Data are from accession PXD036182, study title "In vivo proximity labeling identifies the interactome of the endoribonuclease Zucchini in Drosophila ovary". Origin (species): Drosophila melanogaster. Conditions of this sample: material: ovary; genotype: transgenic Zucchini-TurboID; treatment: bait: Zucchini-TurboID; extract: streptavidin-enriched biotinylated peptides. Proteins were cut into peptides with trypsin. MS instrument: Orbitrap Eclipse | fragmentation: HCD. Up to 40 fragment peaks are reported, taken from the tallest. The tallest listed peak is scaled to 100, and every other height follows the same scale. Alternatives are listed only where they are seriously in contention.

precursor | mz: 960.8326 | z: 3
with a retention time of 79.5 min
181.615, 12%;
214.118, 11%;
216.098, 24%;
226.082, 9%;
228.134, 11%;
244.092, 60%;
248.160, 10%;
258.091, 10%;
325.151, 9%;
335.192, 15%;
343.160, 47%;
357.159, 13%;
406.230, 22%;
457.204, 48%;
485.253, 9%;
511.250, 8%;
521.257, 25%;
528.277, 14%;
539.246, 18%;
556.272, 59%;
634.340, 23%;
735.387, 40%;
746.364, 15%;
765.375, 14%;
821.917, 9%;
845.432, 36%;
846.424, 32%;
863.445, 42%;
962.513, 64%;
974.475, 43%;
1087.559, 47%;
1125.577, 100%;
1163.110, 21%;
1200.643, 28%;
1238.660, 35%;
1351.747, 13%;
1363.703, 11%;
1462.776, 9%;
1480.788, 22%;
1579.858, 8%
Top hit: NEVNVPC[Carbamidomethyl]VKNFVELLYVQTLDASTK
Posterior probability: 99%
Chemical formula: C128H206N32O41S
Theoretical neutral mass: 2879.4739 Da
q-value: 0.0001
Species: Drosophila melanogaster
Precursor neutral mass: 2879.476 Da
Peak labels: int. VN (214.118); a2 (216.098); b2-H2O (226.082); int. VQ (228.134); b2 (244.092); y2 (248.160); int. PC[Carbamidomethyl] (258.091); b3-H2O (325.151); y3 (335.192); b3 (343.160); int. VPC[Carbamidomethyl] (357.159); y4 (406.230); b4 (457.204); int. PC[Carbamidomethyl]VK (485.253); y5 (521.257); a5 (528.277); b5-NH3 (539.246); b5 (556.272); y6 (634.340); y7 (735.387); int. PC[Carbamidomethyl]VKNF (746.364); b13²⁺ (765.375); b14²⁺ (821.917); y8-H2O (845.432); y8-NH3 (846.424); y8 (863.445); y9 (962.513); y10 (1125.577); y20²⁺ (1163.110); y11 (1238.660); y12 (1351.747); y13-H2O (1462.776); y13 (1480.788); y14 (1579.858)